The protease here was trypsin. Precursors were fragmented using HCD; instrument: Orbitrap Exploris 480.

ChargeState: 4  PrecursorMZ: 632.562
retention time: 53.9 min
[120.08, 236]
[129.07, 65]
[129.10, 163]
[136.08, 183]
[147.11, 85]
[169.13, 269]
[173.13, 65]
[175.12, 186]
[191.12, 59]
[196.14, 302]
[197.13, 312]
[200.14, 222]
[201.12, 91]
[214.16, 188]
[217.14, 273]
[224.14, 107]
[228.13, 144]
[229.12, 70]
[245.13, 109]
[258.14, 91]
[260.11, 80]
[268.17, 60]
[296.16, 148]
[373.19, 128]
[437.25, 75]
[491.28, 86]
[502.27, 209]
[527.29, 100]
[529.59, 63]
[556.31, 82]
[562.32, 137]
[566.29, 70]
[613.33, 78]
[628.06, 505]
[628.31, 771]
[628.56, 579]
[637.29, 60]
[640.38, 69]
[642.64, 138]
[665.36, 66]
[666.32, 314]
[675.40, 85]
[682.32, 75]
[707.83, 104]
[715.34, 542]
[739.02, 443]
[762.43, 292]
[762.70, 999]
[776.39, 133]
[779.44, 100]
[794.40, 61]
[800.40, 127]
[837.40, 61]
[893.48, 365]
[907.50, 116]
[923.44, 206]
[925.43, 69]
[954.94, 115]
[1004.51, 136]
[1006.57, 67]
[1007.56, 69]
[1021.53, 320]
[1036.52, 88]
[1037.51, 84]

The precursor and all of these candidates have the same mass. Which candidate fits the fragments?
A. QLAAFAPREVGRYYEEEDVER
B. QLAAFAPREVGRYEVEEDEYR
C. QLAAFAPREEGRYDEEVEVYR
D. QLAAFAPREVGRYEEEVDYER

Result: C, QLAAFAPREEGRYDEEVEVYR. A count of matched b and y ions gives 7 for A, 7 for B, 13 for C and 7 for D.

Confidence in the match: high
Peak assignments: y19^3 (762.70), parent-NH3^4 (628.31), parent-NH3^4 M+1 (628.56), y17^3 (715.34), parent-H2O^4 (628.06), y18^3 (739.02), y16^3 (666.32), imm F (120.08), y7 (923.44), a2 (214.16), y1 (175.12), imm Y (136.08), b3-NH3 (296.16), y15^3 (642.64), y6-H2O (776.39), y20^3 (800.40), y15-NH3^2 (954.94), b2-H2O (224.14), y11^2 (707.83), internal EV-CO (201.12), y3 (437.25), internal EV (229.12), y4 (566.29), y5 (665.36), y6 (794.40)